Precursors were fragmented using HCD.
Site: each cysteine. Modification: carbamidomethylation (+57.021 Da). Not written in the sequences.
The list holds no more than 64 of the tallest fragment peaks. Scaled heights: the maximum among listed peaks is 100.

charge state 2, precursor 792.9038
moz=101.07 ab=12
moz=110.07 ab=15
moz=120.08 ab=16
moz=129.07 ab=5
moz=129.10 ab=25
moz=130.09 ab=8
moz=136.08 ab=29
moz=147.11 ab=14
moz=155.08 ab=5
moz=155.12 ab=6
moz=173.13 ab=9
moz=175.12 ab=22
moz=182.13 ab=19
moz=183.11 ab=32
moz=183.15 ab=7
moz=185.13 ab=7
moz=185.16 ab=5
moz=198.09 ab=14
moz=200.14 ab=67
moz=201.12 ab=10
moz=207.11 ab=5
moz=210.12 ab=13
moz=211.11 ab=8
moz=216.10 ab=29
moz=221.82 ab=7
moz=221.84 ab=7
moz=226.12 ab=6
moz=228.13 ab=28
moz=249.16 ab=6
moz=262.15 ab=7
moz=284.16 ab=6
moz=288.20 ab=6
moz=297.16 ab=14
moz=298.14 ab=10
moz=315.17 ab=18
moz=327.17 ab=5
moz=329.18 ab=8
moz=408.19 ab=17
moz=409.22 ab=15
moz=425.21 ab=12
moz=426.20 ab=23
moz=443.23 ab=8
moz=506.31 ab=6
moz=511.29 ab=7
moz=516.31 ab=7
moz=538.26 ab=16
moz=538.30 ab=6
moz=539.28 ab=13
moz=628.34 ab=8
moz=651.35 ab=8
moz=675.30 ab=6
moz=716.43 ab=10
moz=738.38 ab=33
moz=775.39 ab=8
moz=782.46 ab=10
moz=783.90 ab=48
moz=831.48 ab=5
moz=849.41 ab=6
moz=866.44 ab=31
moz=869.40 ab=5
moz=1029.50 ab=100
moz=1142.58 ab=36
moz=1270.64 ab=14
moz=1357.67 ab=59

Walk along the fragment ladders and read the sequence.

The precursor has m/z 792.9038 and charge 2+, which gives a neutral mass of 1583.793 Da.

Reading from the C-terminal end, the y series starts at water plus a proton (19.018):
y1 175.12: +156.10 = R
y2 262.15: +87.03 = S
y3 409.22: +147.07 = F
y4 538.26: +129.04 = E
y5 651.35: +113.09 = L/I
y6 738.38: +87.03 = S
y7 866.44: +128.06 = Q
y8 1029.50: +163.06 = Y
y9 1142.58: +113.08 = L/I
y10 1270.64: +128.06 = Q
y11 1357.67: +87.03 = S
Final y -> MH+: 227.13 = a mass that would fit A + R, or L/I + N, or Q + V

b ladder as read from the N-terminus, with a proton (1.007) as the base:
b2 228.13: +227.12 = a mass that would fit A + R, or L/I + N, or Q + V
b3 315.17: +87.04 = S
b4 443.23: +128.06 = Q

Together the steps give <227.12>SQLYQSLEFSR, with each open stretch written as its mass. I and L are not distinguished.

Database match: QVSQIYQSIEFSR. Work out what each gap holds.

Gap 227.12 -> QV (227.127)
Calculated mass 1583.794 Da; observed 1583.793 Da.

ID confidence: 99%
Peak labels:
* 1029.50 = y8
* 200.14 = a2
* 1357.67 = y11
* 783.90 = parent-H2O^2+
* 1142.58 = y9
* 738.38 = y6
* 183.11 = SI-H2O internal
* 866.44 = y7
* 136.08 = imm. Y
* 216.10 = SQ internal
* 228.13 = b2
* 426.20 = b4-NH3
* 175.12 = y1
* 315.17 = b3
* 538.26 = y4
* 120.08 = imm. F
* 409.22 = y3
* 198.09 = SQ-H2O internal
* 297.16 = b3-H2O
* 1270.64 = y10
* 210.12 = b2-H2O
* 539.28 = b5-NH3
* 101.07 = a1
* 425.21 = b4-H2O
* 298.14 = b3-NH3
* 201.12 = SI internal
* 173.13 = SI-CO internal
* 651.35 = y5
* 443.23 = b4
* 211.11 = b2-NH3
* 329.18 = SQI internal
* 262.15 = y2
* 538.30 = b5-H2O
* 849.41 = y7-NH3